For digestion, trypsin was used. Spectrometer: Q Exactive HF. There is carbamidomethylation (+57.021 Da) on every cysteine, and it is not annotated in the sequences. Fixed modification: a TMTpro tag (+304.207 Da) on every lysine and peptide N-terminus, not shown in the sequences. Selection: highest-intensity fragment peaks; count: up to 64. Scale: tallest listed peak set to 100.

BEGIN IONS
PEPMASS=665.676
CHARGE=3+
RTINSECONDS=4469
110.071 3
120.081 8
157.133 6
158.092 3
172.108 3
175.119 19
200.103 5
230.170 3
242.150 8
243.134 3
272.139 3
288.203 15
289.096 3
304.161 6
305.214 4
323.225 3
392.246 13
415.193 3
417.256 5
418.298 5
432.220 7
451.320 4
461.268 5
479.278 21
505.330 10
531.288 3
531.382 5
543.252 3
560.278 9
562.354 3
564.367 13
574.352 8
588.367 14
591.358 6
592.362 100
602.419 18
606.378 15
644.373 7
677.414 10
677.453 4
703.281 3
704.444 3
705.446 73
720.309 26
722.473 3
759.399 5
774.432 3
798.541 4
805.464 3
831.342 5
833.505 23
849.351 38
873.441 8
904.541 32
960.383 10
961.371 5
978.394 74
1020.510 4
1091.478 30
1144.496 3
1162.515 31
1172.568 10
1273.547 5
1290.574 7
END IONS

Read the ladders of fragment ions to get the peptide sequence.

The precursor's neutral mass is 1994.006 Da, given m/z 665.676 and charge 3+.

Here is the y series, read from the C-terminus and starting from water plus a proton (19.018):
y1 175.119: +156.101 = R
y2 304.161: +129.042 = E
y3 432.220: +128.059 = Q
y4 560.278: +128.058 = Q
y5 720.309: +160.031 = C(+57.02)
y6 849.351: +129.042 = E
y7 978.394: +129.043 = E
y8 1091.478: +113.084 = L/I
y9 1162.515: +71.037 = A
y10 1290.574: +128.059 = Q
Step from the last y ion to MH+: 704.44 = a gap that this step does not resolve

Start at 1.007 (a proton) and follow the b series from the N-terminus:
b1 392.246: +391.239 = S with the terminal +304.21
b2 479.278: +87.032 = S
b3 592.362: +113.084 = L/I
b4 705.446: +113.084 = L/I
b5 833.505: +128.059 = Q
b6 904.541: +71.036 = A

The peptide SSLLQAIEECQQER is the match, with a theoretical mass of 1994.006 Da. Telling L from I takes more than these masses.

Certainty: 0.99
Fragment annotation: 158.09 (y1-17), 172.11 (int. QA-28), 175.12 (y1), 200.10 (int. QA), 242.15 (int. LQ), 243.13 (int. IE), 289.10 (int. CQ), 304.16 (y2), 305.21 (cleaved tag), 392.25 (b1), 415.19 (y3-17), 432.22 (y3), 461.27 (b2-18), 479.28 (b2), 543.25 (y4-17), 560.28 (y4), 564.37 (a3), 574.35 (b3-18), 592.36 (b3), 677.45 (a4), 703.28 (y5-17), 705.45 (b4), 720.31 (y5), 831.34 (y6-18), 833.51 (b5), 849.35 (y6), 904.54 (b6), 960.38 (y7-18), 961.37 (y7-17), 978.39 (y7), 1091.48 (y8), 1144.50 (y9-18), 1162.52 (y9), 1273.55 (y10-17), 1290.57 (y10)